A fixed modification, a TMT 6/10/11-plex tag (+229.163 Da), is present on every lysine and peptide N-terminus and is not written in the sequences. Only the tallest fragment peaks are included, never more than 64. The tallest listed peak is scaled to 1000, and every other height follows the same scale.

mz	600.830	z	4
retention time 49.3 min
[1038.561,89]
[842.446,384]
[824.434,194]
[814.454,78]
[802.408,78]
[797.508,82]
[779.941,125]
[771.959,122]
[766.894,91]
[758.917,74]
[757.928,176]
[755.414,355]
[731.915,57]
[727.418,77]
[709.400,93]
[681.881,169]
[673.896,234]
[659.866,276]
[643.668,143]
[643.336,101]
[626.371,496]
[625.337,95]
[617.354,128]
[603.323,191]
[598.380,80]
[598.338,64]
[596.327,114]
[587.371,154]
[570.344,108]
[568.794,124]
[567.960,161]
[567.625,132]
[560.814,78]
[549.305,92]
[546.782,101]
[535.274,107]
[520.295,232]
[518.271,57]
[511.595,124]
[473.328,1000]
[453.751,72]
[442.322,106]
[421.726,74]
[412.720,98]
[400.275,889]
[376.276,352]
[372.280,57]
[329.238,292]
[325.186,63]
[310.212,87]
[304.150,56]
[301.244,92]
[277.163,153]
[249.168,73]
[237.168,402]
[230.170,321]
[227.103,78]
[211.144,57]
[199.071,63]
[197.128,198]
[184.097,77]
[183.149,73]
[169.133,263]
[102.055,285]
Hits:
  VAPEESPVLLTEAPLNPK with a calcium ion in place of two protons (+37.947 Da) (unlocalised) (prob. 0.90)
Protein: Skeletal muscle actin 1 (ActSK1, A0A0B5J9E4) | Neutral mass: 2399.291 Da
Assignments: 102.055 [Imm-E] | 169.133 [internal-PV-CO] | 183.149 [internal-PL-CO] | 197.128 [internal-PV] | 211.144 [internal-PL] | 227.103 [internal-PE] | 230.170 [intact tag] | 237.168 [y2++] | 301.244 [a1] | 310.212 [internal-PVL] | 325.186 [internal-PLN] | 329.238 [b1] | 372.280 [a2] | 376.276 [y1] | 400.275 [b2] | 473.328 [y2] | 518.271 [y7++] | 568.794 [y8++] | 570.344 [y3-NH3] | 587.371 [y3] | 596.327 [precursor-H2O++++] | 598.380 [a4] | 625.337 [y9++] | 626.371 [b4] | 681.881 [y10++] | 727.418 [a5] | 755.414 [b5] | 779.941 [y12++] | 797.508 [y5] | 814.454 [y13-H2O++] | 824.434 [b6-H2O] | 842.446 [b6] | 1038.561 [b8]

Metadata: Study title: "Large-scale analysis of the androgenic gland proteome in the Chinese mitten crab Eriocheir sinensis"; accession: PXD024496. The biological source of the sample is Eriocheir sinensis. The sample: material: androgenic gland. Proteolysis: trypsin. Fragmentation by HCD; spectra measured on Q Exactive HF.